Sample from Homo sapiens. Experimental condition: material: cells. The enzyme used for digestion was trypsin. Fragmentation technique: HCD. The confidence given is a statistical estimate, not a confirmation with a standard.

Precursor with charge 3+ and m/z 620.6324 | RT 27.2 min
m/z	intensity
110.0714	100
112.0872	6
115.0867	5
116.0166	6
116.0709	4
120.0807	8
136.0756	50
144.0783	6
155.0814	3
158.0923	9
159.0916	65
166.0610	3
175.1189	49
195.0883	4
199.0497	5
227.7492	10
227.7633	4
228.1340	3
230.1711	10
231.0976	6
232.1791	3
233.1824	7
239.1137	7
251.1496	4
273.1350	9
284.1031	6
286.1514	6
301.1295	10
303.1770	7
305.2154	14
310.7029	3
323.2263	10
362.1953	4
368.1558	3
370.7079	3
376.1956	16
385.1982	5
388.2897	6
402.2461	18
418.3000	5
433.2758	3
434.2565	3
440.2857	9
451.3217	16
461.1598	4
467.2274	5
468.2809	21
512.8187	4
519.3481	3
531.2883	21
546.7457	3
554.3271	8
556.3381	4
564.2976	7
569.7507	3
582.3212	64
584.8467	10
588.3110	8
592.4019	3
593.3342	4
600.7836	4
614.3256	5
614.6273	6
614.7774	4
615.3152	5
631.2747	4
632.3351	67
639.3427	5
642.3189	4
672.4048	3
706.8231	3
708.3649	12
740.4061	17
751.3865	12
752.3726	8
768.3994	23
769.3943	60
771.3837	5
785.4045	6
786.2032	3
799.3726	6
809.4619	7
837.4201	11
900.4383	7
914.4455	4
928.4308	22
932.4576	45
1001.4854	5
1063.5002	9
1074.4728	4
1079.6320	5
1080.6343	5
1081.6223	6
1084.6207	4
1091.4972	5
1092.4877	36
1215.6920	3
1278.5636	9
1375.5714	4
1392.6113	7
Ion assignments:
- y1, 175.1189
- y2, 303.1770
- y3, 402.2461
- y4, 531.2883
- y5, 632.3351
- y6, 769.3943
- y6^2, 385.1982
- y7, 932.4576
- y8, 1092.4877
- y8^2, 546.7457
- y9, 1278.5636
- y10, 1392.6113
- b1, 468.2809
- b2, 582.3212
- b3, 768.3994
- b4, 928.4308
- b5, 1091.4972
- b6^2, 614.7774
- y1-NH3, 158.0923
- y2-NH3, 286.1514
- y5-H2O, 614.3256
- y5-NH3, 615.3152
- y6-NH3, 752.3726
- y6-H2O^2, 376.1956
- y7-H2O, 914.4455
- y9-NH3^2, 631.2747
- y10-NH3, 1375.5714
- b5-NH3, 1074.4728
- a1, 440.2857
- a2, 554.3271
- a3, 740.4061
- a4, 900.4383
- a5, 1063.5002
- parent-H2O^3, 614.6273
- internal-VQ, 228.1340
- internal-TE, 231.0976
- internal-HT, 239.1137
- internal-NW-CO, 273.1350
- internal-NW, 301.1295
- internal-HTE, 368.1558
- internal-NWC[+57.0215], 461.1598
- internal-HTEV, 467.2274
- immonium H, 110.0714
- immonium R-NH3, 112.0872
- immonium Y, 136.0756
- immonium W, 159.0916
- tag ion, 305.2154
Leading candidate: [+304.2071]-YNWC[+57.0215]YHTEVQR (0.99)
Elemental formula: C77[13C]7H119N21[15N]2O23S | Precursor mass error: +0.4 ppm | Share of listed intensity explained: 75% | Bonds covered: 10 of 10 | Protein's organism: Homo sapiens | Neutral mass: 1858.875 Da | Order not fixed by the main ion series: none